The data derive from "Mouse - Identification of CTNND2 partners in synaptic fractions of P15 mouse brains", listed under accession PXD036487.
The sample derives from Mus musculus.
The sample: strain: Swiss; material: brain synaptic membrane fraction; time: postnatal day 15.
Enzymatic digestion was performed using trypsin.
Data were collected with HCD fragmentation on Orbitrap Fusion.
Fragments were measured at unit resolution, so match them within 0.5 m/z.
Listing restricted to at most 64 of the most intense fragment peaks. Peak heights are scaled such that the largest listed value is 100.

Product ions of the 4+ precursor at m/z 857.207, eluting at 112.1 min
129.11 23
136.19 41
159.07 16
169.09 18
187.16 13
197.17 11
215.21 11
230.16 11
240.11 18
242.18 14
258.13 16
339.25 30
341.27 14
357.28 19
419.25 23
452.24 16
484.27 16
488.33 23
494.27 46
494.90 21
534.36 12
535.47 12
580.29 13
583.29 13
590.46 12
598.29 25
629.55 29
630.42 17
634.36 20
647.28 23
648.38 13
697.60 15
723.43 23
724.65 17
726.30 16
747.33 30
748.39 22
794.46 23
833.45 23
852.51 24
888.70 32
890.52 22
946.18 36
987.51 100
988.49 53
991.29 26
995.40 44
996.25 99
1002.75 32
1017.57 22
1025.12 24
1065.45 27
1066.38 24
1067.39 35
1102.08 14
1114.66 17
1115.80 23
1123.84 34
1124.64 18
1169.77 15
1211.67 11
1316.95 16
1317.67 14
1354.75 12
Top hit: EQVLQPVSAEVLELDIREVYQPGSVLDFPR (confident, 99%)
Elemental formula: C154H245N39O49 | Calculated mass: 3424.7878 Da | Matched intensity: 46% | Bond coverage: 16 of 29 | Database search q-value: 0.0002 | Source protein: Guanine nucleotide-binding protein-like 1 (Gnl1, P36916) | Position in protein: 102-131 | Neutral mass: 3424.799 Da
Interpreted peaks:
- y9, 987.51
- y9 13C, 988.49
- y9++, 494.27
- immonium Y, 136.19
- y16++, 946.18
- y18++, 1067.39
- y19++, 1123.84
- y17++, 1002.75
- y15++, 888.70
- b5, 598.29
- b18++, 1025.12
- y5, 647.28
- y3, 419.25
- y7, 833.45
- b7, 794.46
- y8, 890.52
- b3, 357.28
- b2-H2O, 240.11
- y19-H2O++, 1114.66
- y23++, 1316.95
- b2, 258.13
- b4-H2O, 452.24
- b5-H2O, 580.29
- y4, 534.36
- a2, 230.16